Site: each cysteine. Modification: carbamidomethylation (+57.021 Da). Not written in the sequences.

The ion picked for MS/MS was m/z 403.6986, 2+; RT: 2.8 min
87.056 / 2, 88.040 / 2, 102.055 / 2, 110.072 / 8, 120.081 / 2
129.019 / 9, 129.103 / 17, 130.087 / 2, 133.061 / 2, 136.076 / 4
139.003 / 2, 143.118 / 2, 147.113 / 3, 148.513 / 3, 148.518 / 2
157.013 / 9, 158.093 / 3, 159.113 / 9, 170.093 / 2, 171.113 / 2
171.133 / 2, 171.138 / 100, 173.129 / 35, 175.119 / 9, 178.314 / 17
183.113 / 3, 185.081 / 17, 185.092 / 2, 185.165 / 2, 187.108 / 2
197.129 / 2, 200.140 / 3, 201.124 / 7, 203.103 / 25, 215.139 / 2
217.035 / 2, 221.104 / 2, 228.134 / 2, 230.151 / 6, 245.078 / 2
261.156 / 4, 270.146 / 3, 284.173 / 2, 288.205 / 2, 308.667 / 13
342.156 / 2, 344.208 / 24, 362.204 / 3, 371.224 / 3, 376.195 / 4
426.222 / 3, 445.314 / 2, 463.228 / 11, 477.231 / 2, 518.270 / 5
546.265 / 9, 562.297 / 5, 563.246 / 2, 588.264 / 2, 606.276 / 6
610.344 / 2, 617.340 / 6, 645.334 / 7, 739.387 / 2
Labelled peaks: {"87.056": "Imm-N", "88.040": "Imm-D", "102.055": "Imm-E", "133.061": "y1", "173.129": "a2", "183.113": "b2-H2O", "201.124": "b2", "261.156": "y2", "362.204": "y3", "477.231": "y4", "588.264": "y5-H2O", "606.276": "y5"}
Proposed peptide: SLEDTKN
Certainty: likely, 75%
Not ruled out: other [long shot, 25%]

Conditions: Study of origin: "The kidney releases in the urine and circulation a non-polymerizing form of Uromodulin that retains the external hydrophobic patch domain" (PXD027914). Species: Homo sapiens. Experimental condition: method: Orbitrap Fusion Lumos, trypsin digest, EThcD. Digestion of the proteins employed trypsin. Precursor fragmentation: HCD.